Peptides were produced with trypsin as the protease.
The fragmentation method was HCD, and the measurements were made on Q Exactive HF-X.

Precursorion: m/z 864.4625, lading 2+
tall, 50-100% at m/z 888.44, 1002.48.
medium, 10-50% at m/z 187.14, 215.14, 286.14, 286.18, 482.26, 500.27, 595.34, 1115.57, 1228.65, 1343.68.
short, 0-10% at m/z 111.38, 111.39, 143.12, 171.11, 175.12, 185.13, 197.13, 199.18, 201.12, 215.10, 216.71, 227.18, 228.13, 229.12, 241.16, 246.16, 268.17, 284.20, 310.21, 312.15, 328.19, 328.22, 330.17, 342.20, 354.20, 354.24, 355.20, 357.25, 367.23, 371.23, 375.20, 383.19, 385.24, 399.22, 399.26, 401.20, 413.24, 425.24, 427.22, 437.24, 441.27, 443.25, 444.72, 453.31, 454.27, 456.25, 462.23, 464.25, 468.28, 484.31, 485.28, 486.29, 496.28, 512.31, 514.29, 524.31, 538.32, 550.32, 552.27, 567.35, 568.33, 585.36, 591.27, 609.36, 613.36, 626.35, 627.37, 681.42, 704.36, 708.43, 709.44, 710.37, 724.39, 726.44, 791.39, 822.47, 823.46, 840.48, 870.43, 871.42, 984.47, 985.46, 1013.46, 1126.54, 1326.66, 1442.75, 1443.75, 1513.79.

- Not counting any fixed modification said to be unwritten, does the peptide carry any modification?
  No modifications to list.

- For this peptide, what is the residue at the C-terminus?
  Arginine, symbol R.

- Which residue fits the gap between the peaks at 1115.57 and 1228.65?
  Gap of 113.08 observed, consistent with residue mass 113.08 for leucine or isoleucine (L/I).

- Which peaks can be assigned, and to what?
  y1 (175.12), y2 (246.16), y3 (375.20), y4 (462.23), y5 (591.27), y6 (704.36), y7 (791.39), y8 (888.44), y8^2 (444.72), y9 (1002.48), y10 (1115.57), y11 (1228.65), y12 (1343.68), y13 (1442.75), y14 (1513.79), b2 (215.14), b3 (286.18), b4 (385.24), b5 (500.27), b6 (613.36), b7 (726.44), b8 (840.48), y8-18 (870.43), y8-17 (871.42), y9-18 (984.47), y9-17 (985.46), y12-17 (1326.66), b2-18 (197.13), b3-18 (268.17), b4-18 (367.23), b5-18 (482.26), b6-18 (595.34), b7-18 (708.43), b8-18 (822.47), b8-17 (823.46), a2 (187.14), a4 (357.25), a6 (585.36), internal AV-28 (143.12), internal AV (171.11), internal LA (185.13), internal LL-28 (199.18), internal SI (201.12), internal VD (215.10), internal LL (227.18), internal LN (228.13), internal DL (229.12), internal LAV (284.20), internal AVD (286.14), internal SIE-18 (312.15), internal VDL (328.19), internal SIE (330.17), internal DLL (342.20), internal LAVD (399.22), internal PSIE (427.22), internal VDLL (441.27), internal DLLN (456.25), y13 13C (1443.75)

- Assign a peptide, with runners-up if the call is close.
  TLAVDLLNPSIESEAR
P(correct): 0.99

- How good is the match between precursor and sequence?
  m/z (calc) = 864.4623; error = +0.2 ppm.

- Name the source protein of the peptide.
  40S ribosomal protein S27 (A0A0F7SQY3), residues 81 to 96.

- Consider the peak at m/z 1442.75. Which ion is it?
  The annotation at m/z 1442.75 is y13, which stands for the last 13 residues (VDLLNPSIESEAR), charge 1+.